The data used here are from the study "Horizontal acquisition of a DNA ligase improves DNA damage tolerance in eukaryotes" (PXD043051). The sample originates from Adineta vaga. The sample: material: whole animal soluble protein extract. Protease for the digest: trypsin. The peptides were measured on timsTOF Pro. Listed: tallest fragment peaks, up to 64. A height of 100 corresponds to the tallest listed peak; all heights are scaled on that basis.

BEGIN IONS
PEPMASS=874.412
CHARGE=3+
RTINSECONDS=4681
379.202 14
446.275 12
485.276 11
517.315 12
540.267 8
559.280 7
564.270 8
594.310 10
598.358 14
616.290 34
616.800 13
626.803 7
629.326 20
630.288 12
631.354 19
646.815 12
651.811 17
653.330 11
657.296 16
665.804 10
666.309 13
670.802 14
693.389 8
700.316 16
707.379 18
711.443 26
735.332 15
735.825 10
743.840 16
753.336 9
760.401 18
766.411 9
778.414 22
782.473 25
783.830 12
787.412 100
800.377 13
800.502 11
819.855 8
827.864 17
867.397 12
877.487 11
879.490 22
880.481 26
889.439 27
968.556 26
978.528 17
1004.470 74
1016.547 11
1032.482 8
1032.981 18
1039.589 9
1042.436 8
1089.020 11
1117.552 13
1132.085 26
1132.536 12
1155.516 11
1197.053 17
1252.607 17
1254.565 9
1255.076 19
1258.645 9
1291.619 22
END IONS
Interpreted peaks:
446.28: y(3)
517.32: y(4)
631.35: y(5)
760.40: y(6)
889.44: y(7)
1004.47: y(8)
1117.55: y(9)
559.28: y(9)^2+
1291.62: y(11)
1032.48: y(17)^2+
1089.02: y(18)^2+
1132.54: y(19)^2+
1197.05: y(20)^2+
1254.57: y(21)^2+
630.29: b(10)^2+
665.80: b(11)^2+
540.27: b(5)-H2O
657.30: b(11)-NH3^2+
700.32: b(12)-H2O^2+
743.84: b(13)-H2O^2+
800.38: b(14)-H2O^2+
666.31: b(11)^2+ 13C
1032.98: y(17)^2+ 13C
1255.08: y(21)^2+ 13C
Candidate: LDESLTYHNWASSLDEENAWIK
Posterior probability: 99%
Calculated monoisotopic mass: 2620.2082 Da
Matched intensity: 37%
Bond coverage: 14 of 21
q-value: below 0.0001
Stretches of unproven order: T6-W10, W20-K22